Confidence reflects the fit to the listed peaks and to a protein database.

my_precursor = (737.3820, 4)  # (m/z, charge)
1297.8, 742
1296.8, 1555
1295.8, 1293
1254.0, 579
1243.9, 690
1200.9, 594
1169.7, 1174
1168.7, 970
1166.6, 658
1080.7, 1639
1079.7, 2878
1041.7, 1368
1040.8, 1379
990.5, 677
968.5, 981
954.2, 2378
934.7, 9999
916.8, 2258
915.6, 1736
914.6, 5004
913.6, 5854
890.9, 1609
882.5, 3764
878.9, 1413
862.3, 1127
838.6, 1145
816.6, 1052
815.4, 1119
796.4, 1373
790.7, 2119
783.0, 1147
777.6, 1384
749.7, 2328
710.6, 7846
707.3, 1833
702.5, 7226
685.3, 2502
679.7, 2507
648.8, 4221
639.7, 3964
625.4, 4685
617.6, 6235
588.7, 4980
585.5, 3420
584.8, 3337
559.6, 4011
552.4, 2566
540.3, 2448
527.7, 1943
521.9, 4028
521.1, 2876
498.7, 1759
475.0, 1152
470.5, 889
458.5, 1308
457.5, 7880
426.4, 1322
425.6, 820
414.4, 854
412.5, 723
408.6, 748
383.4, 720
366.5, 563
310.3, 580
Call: [Carbamidomethyl]-KPPRPGAPGHLGSLASLSSPADSYNEGVK
Probability: 0.20
Also possible: K[Carbamidomethyl]PPRPGAPGHLGSLASLSSPADSYNEGVK 0.05; KPPRPGAPGH[Carbamidomethyl]LGSLASLSSPADSYNEGVK 0.05
Same sequence; the site is what is uncertain.
Peak labels for the first candidate: 527.7 [b16³⁺] | 540.3 [y10²⁺] | 679.7 [b21³⁺] | 796.4 [y7] | 838.6 [b17-H2O²⁺] | 890.9 [b18²⁺] | 934.7 [b19²⁺] | 1079.7 [y10] | 1080.7 [y10 iso1] | 1166.6 [y11]

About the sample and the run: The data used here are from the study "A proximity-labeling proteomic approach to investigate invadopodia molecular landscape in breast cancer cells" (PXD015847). The sample was sourced from Homo sapiens. Recorded for this sample: strain: MDA-MB-231; material: cells; extract: avidin pulldown of biotinylated proteins. The protease used was trypsin. MS used: LTQ Orbitrap Velos. The fragment scans are low resolution (about ±0.5 m/z).